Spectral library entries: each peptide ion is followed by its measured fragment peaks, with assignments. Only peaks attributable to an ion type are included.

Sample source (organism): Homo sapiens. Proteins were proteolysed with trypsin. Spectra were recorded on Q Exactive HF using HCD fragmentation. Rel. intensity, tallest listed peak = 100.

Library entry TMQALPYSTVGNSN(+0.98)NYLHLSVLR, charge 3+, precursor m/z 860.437
200.103	36	internal-QA
205.100	39	a2
233.095	20	b2
233.128	38	internal-PY-CO
260.105	21	internal-MQ
261.124	29	internal-PY
288.203	13	y2
313.187	23	internal-QAL
330.146	11	internal-PYS-H2O
331.143	15	internal-MQA
343.142	11	b3-H2O
348.155	25	internal-PYS
361.154	62	b3
387.271	5	y3
414.180	18	b4-H2O
432.192	81	b4
449.203	18	internal-PYST
474.303	42	y4
527.261	15	b5-H2O
528.256	5	b5-NH3
545.274	14	b5
548.270	9	internal-PYSTV
557.819	5	y9^2
587.386	31	y5
724.446	56	y6
744.389	17	y13^2
837.526	26	y7
844.438	11	y15^2
879.447	8	y16-NH3^2
887.957	20	y16^2
969.479	10	y17^2
1009.010	12	y18-H2O^2
1009.511	26	y18-NH3^2
1018.018	71	y18^2
1074.551	5	y19^2
1075.057	10	y19^2 M+1
1114.637	56	y9
1229.661	33	y10
1316.694	39	y11
1430.722	23	y12
1470.725	11	y13-NH3
1487.764	100	y13
1561.713	9	b15-H2O
1586.837	26	y14
1687.868	13	y15
1774.918	16	y16
Certainty: near certain

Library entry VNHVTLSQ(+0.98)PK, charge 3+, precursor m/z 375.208
84.081	38	immonium K-NH3
86.096	100	immonium L/I
101.107	3	immonium K
110.071	41	immonium H
129.102	60	y1-H2O
130.086	11	y1-NH3
147.113	25	y1
226.154	11	y2-H2O
244.166	61	y2
351.177	21	b3
355.198	3	y3-H2O
450.244	4	b4
460.238	12	y4
512.777	3	y9^2
533.282	3	b5-H2O
551.292	4	b5
573.322	4	y5
674.367	9	y6
773.438	7	y7
Certainty: near certain

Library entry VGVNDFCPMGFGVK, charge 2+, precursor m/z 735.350
120.081	65	immonium F
129.102	56	a2
130.086	13	y1-NH3
147.113	30	y1
157.097	48	b2
202.082	13	internal-ND-CO
214.118	19	internal-VN
230.079	22	internal-ND
256.165	19	b3
271.139	13	internal-GVN
303.205	27	y3
329.144	11	internal-VND
353.182	11	b4-NH3
377.145	12	internal-NDF
386.168	14	internal-GVND
433.191	11	internal-PMGF
450.271	20	y4
468.210	9	b5-NH3
490.215	10	internal-PMGFG
507.295	44	y5
589.277	16	internal-PMGFGV
638.326	10	y6
838.395	100	y8
985.465	72	y9
1100.494	49	y10
1197.511	16	y11-NH3
1214.533	51	y11
1215.532	53	y11 M+1
Certainty: near certain

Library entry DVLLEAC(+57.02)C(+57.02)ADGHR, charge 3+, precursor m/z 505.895
110.070	7	immonium H
133.043	12	immonium C(cam)
158.093	10	y1-NH3
175.119	44	y1
187.108	100	a2
215.103	39	b2
328.188	4	b3
369.199	31	y3
438.165	8	y7^2
473.684	12	y8^2
484.227	13	y4
529.201	12	y9-H2O^2
555.262	16	y5
715.295	29	y6
875.321	18	y7
946.354	29	y8
1075.408	22	y9
Certainty: near certain

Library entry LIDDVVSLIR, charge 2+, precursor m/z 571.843
86.096	100	immonium L/I
158.092	1	y1-NH3
175.119	10	y1
199.180	53	a2
201.123	3	internal-SL
227.176	12	b2
229.117	3	internal-ID
231.060	1	internal-DD
271.176	2	y2-NH3
288.203	2	y2
330.129	5	internal-DDV
342.201	3	b3
344.144	3	internal-IDD
429.197	1	internal-DDVV
443.210	2	internal-IDDV
457.230	2	b4
488.319	9	y4
587.386	21	y5
686.457	15	y6
801.482	13	y7
916.510	61	y8
1029.588	5	y9
Certainty: near certain

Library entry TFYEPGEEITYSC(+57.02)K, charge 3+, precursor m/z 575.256
120.081	70	immonium F
129.102	44	y1-H2O
130.087	17	y1-NH3
133.043	14	immonium C(cam)
136.076	61	immonium Y
147.113	33	y1
221.128	89	a2
249.123	36	b2
284.124	34	internal-EPG
307.143	41	y2
316.113	10	internal-GEE
394.175	74	y3
412.186	14	b3
413.167	45	internal-EPGE
539.223	9	y4-H2O
541.235	17	b4
557.240	61	y4
658.288	100	y5
771.372	25	y6
900.415	11	y7
Certainty: near certain